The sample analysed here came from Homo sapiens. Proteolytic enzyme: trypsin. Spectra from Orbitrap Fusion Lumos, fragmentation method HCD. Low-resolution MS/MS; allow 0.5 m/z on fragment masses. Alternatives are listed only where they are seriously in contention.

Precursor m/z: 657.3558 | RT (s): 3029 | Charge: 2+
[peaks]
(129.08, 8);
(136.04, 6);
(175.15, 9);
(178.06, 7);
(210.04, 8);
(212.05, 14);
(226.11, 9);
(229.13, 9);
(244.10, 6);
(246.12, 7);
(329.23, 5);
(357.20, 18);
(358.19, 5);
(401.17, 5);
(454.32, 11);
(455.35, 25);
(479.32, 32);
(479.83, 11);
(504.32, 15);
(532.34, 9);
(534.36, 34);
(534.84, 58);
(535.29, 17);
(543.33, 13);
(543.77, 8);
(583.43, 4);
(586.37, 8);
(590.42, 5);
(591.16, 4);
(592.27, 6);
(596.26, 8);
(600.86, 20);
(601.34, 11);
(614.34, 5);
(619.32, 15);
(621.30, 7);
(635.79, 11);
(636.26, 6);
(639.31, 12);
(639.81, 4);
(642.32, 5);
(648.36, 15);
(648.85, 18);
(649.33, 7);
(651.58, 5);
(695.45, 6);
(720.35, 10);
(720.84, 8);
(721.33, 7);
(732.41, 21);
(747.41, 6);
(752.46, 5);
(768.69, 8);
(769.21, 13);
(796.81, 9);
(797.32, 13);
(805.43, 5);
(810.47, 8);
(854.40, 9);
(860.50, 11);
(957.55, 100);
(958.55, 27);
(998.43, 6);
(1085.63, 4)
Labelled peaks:
y1 175.15
y4 504.32
y5 619.32
y6 732.41
y7 860.50
y8 957.55
y8²⁺ 479.32
y9 1085.63
y9²⁺ 543.33
y10²⁺ 600.86
b2 229.13
b3 357.20
b4 454.32
b6 695.45
b7 810.47
y9-H2O²⁺ 534.36
a3 329.23
parent-H2O²⁺ 648.36
y8 13C 958.55
ID: LDQPKLDEVTR
Conf.: 0.99
Modified residues: none
Formula: C56H96N16O20
Calculated mass: 1312.6987 Da
Explained intensity: 47%
Residues the ladder does not order: E8-T10